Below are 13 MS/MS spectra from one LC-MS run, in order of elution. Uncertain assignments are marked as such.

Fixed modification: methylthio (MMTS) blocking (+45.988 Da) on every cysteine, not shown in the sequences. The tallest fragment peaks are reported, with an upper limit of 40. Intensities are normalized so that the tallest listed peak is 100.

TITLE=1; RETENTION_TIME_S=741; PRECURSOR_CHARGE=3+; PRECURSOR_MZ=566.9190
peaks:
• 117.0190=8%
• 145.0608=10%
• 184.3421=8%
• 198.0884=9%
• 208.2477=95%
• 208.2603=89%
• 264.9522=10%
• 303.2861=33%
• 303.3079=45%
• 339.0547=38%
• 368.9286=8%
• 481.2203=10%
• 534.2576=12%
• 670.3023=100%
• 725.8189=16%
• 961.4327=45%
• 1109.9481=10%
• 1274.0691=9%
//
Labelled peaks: -
Match: unassigned

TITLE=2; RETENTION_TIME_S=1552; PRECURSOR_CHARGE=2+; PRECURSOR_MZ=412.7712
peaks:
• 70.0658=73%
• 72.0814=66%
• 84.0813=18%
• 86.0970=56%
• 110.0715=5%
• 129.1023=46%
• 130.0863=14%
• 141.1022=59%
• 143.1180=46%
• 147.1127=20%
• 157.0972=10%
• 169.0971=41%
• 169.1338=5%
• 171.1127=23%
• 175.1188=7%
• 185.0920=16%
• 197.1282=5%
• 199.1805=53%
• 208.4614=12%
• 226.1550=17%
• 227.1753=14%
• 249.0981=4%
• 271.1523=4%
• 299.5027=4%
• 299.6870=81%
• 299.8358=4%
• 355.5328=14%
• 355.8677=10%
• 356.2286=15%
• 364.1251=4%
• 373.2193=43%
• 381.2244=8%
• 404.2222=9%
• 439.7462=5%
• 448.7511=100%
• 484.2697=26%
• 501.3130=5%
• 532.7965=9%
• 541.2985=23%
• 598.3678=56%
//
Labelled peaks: 299.6870 (y5++); 70.0658 (imm P); 598.3678 (y5); 86.0970 (imm L/I); 199.1805 (a2); 373.2193 (y3); 84.0813 (imm K-NH3); 356.2286 (y6++); 227.1753 (b2); 175.1188 (y1); 501.3130 (y4)
Match: ILPKPTR
Assignment confidence: 80%
Not ruled out: other [20%]

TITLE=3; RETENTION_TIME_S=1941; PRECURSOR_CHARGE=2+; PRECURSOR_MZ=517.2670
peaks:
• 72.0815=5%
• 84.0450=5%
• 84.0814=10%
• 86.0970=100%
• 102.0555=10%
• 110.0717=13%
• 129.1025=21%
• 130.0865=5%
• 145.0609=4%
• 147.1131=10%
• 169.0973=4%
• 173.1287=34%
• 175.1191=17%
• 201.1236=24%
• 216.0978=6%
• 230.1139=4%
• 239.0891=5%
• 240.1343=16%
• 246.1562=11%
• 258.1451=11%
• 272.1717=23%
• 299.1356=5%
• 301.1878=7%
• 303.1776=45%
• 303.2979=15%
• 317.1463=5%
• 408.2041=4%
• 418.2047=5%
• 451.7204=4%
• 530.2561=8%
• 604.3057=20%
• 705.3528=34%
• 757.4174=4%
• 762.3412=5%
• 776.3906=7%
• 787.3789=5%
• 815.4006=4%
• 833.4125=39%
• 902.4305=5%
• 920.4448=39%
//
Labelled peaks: -
Match: unknown

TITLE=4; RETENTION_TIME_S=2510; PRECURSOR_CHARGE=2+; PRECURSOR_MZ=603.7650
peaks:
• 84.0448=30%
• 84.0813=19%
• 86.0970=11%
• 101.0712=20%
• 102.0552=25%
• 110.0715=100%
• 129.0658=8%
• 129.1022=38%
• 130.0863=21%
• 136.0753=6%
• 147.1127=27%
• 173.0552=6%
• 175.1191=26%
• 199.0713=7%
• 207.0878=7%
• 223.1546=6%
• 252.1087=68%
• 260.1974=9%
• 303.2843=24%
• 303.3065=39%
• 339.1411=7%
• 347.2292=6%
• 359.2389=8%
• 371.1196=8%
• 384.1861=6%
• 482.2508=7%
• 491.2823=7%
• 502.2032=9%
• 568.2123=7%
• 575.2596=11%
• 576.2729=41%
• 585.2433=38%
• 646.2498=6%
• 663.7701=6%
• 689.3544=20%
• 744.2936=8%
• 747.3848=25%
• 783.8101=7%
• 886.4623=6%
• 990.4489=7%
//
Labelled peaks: -
Match: unassigned

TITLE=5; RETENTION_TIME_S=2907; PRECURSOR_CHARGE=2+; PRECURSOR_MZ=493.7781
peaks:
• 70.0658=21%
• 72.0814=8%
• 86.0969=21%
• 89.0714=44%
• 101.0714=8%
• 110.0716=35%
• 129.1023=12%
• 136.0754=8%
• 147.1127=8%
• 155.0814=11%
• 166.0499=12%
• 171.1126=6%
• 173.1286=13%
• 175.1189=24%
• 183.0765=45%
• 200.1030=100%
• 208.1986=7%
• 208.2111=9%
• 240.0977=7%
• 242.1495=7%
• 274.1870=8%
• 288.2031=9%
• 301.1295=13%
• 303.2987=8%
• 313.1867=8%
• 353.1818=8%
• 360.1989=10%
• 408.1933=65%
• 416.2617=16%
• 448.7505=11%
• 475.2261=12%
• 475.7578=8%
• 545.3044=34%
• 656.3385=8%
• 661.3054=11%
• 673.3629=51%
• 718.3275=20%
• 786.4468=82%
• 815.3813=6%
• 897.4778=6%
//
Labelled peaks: 200.1030 (b2); 786.4468 (y6); 673.3629 (y5); 183.0765 (b2-NH3); 545.3044 (y4); 175.1189 (y1); 86.0969 (imm L/I); 416.2617 (y3); 448.7505 (y7-H2O++); 288.2031 (y2); 101.0714 (imm Q); 313.1867 (b3); 656.3385 (y5-NH3); 242.1495 (internal QL); 897.4778 (y7-NH3)
Match: AQLQEQLR as its M+1 isotope
Assignment confidence: 90%

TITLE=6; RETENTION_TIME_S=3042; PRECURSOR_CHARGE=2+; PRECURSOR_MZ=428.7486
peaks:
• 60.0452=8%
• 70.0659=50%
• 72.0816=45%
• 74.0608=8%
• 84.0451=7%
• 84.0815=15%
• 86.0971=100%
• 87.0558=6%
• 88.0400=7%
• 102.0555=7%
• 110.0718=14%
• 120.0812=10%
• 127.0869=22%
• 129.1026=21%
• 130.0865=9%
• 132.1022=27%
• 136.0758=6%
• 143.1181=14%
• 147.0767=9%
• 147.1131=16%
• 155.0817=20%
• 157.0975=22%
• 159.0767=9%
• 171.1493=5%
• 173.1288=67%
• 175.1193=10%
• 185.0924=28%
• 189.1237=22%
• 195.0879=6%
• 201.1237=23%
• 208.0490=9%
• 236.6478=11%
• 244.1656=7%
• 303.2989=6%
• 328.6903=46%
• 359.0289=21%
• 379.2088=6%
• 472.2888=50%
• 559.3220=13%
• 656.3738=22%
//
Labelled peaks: 86.0971 (imm L/I); 173.1288 (a2); 70.0659 (imm P); 472.2888 (y4); 328.6903 (y6++); 185.0924 (internal SP); 201.1237 (b2); 656.3738 (y6); 157.0975 (internal SP-CO); 559.3220 (y5); 236.6478 (y4++); 175.1193 (y1); 60.0452 (imm S)
Match: LSPSPSLR
Assignment confidence: 65%
Not ruled out: other [35%]

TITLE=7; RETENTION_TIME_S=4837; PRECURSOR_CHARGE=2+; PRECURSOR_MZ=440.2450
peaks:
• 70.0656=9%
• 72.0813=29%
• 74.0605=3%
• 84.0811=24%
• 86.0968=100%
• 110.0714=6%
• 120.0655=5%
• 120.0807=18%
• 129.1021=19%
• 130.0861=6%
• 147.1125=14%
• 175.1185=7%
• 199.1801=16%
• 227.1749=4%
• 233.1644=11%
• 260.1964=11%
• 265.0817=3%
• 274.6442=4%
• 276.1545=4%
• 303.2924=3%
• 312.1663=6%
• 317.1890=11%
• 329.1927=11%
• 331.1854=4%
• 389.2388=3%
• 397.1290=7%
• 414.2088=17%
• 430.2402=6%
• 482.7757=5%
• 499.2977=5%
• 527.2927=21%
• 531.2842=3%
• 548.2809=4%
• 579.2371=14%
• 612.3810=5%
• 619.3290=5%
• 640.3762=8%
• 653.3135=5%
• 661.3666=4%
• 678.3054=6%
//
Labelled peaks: 86.0968 (imm L/I); 84.0811 (imm K-NH3); 129.1021 (y1-H2O); 120.0807 (imm F); 147.1125 (y1); 233.1644 (a2); 130.0861 (y1-NH3); 619.3290 (y5); 276.1545 (y2); 74.0605 (imm T)
Match: FLTLEEK
Assignment confidence: 55%
Not ruled out: other [45%]
Apparently also in the isolation window: RGAEIIVCTPGR (3+), giving 175.1185 (y1); 329.1927 (y3); 414.2088 (b4); 430.2402 (y4); 527.2927 (b5); 579.2371 (y5); 640.3762 (b6); 678.3054 (y6)

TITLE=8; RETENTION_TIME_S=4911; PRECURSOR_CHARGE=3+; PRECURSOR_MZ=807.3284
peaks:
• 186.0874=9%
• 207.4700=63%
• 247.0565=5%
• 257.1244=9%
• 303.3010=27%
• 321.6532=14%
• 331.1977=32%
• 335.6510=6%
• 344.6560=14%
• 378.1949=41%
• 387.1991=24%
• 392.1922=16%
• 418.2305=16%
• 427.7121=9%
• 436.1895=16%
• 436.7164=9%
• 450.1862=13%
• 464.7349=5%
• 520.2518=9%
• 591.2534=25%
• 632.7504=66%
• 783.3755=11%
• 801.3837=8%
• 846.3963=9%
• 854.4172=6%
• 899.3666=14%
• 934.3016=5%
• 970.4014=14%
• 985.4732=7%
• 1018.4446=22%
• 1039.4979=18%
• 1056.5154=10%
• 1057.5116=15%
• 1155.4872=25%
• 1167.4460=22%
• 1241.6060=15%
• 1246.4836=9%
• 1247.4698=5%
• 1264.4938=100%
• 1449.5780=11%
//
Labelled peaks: -
Match: unknown

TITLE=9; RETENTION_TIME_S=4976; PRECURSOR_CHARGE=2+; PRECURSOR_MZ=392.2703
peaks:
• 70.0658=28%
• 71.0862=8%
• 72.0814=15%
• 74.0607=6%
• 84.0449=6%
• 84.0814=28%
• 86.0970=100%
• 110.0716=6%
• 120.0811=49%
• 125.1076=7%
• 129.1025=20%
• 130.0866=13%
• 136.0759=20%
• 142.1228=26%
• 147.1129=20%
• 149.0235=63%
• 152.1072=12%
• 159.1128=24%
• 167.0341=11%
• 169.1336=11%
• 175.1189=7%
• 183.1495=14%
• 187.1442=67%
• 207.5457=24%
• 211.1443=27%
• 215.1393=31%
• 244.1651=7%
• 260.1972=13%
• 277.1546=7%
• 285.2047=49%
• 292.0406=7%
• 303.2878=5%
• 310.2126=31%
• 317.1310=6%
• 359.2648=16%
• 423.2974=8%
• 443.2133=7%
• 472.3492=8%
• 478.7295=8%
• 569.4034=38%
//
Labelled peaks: 86.0970 (imm L/I); 187.1442 (a2); 285.2047 (y5++); 569.4034 (y5); 310.2126 (internal PLV); 215.1393 (b2); 84.0814 (imm K-NH3); 70.0658 (imm P); 211.1443 (internal PL); 129.1025 (y1-H2O); 147.1129 (y1); 359.2648 (y3); 72.0814 (imm V); 183.1495 (internal PL-CO); 130.0866 (y1-NH3); 260.1972 (y2); 472.3492 (y4); 423.2974 (internal PLVL); 74.0607 (imm T)
Match: LTPLVLK
Assignment confidence: 80%
Not ruled out: other [20%]

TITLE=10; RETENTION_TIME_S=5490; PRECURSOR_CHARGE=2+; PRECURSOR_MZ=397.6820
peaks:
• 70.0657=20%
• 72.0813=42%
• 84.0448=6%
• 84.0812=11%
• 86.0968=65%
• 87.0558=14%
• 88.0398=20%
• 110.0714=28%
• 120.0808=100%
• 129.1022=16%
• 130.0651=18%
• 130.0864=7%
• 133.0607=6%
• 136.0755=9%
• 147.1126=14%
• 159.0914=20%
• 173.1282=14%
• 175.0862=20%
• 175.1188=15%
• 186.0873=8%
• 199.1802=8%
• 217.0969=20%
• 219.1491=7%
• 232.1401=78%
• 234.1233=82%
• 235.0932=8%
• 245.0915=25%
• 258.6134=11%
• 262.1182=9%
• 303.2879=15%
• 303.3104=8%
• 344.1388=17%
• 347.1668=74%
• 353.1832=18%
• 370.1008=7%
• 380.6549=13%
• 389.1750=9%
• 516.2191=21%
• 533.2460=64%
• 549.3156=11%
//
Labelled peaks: -
Match: not identified

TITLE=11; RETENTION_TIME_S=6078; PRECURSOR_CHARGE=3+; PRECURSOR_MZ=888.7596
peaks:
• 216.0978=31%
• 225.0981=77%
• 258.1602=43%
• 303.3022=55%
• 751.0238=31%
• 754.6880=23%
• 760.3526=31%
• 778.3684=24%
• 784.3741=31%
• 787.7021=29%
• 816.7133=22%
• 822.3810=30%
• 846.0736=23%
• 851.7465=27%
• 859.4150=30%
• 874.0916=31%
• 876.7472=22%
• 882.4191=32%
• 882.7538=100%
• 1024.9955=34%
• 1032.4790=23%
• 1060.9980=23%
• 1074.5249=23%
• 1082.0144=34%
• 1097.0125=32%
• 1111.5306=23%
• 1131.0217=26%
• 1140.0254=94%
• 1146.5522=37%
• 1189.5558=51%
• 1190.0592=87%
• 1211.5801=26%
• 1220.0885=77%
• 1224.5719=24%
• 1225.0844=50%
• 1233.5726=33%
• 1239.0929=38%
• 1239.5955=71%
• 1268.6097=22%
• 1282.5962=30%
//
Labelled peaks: -
Match: none found

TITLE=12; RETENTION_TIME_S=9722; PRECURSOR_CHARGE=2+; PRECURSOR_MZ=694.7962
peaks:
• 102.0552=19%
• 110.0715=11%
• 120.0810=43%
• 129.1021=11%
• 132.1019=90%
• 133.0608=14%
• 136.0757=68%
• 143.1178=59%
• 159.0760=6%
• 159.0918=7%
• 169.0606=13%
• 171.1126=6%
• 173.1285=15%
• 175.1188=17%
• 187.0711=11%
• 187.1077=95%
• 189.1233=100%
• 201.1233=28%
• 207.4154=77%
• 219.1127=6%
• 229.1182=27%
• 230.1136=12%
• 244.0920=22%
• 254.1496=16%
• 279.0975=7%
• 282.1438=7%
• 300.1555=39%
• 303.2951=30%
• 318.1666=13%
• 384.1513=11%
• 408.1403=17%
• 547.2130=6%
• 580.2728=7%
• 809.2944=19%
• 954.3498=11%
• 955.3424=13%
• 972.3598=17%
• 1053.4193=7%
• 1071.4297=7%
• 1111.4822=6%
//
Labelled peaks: -
Match: no reliable match

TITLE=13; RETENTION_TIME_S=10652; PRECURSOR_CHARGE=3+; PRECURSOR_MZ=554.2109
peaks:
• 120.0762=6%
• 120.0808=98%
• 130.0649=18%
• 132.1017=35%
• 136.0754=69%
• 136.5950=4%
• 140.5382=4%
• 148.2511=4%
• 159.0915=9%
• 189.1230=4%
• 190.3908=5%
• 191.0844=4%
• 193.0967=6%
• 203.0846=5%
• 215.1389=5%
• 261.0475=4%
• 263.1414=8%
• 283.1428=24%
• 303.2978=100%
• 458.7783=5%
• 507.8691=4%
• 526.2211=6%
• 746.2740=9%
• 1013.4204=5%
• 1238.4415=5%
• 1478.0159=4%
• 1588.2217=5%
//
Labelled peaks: -
Match: no peptide assigned

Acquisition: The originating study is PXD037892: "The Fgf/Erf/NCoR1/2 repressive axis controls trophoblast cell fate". Origin (species): Mus musculus. Sample details: strain: TSGFP trophoblast stem cell line; material: trophoblast stem cells; genotype: Tbl1x-3xFlag overexpression; treatment: PD0325901; dose: 3 µM; extract: anti-FLAG co-immunoprecipitation of nuclear extract, on-bead digest; method: Q Exactive HF. enzyme=trypsin. The peptide ions were fragmented by HCD.